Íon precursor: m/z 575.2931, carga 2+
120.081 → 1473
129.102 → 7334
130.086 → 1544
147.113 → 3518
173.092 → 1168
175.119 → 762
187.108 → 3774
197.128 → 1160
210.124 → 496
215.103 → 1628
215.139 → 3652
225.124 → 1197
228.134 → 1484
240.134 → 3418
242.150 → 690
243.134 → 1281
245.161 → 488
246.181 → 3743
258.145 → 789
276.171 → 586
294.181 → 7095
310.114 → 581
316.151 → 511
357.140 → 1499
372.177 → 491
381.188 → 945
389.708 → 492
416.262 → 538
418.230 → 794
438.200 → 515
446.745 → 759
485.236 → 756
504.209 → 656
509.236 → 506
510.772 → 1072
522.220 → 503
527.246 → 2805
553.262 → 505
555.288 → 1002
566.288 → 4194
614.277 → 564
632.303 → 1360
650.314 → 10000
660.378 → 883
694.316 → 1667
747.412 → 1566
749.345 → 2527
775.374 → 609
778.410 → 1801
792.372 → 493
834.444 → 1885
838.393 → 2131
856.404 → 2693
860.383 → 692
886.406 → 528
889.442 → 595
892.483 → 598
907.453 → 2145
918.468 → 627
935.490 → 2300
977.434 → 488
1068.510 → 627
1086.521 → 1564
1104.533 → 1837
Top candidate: ELEKPGSDFK (prob. 99%)
Modifications: none; Molecular formula: C51H80N12O18; Share of listed intensity explained: 58%; Cleavages seen: 7 of 9; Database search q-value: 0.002; Protein match: NADH-cytochrome b5 reductase 2 (MCR1, Q59M70); Residues: 249-258; Taxon: Candida albicans
Peaks accounted for: 120.081 is imm. F, 129.102 is y1-H2O, 130.086 is y1-NH3, 147.113 is y1, 215.139 is a2, 225.124 is b2-H2O, 240.134 is int(EK-H2O), 243.134 is b2, 258.145 is int(EK), 276.171 is y2-H2O, 294.181 is y2, 357.140 is int(PGSD), 372.177 is b3, 389.708 is y7++, 504.209 is int(PGSDF), 510.772 is y9++, 553.262 is y5, 566.288 is prec-H2O++, 632.303 is y6-H2O, 650.314 is y6, 778.410 is y7, 838.393 is b8-H2O, 856.404 is b8, 889.442 is y8-H2O, 907.453 is y8

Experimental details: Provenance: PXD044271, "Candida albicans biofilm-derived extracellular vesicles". Taxonomy: Candida albicans. The proteins underwent trypsin digestion. Source instrument: Q Exactive HF.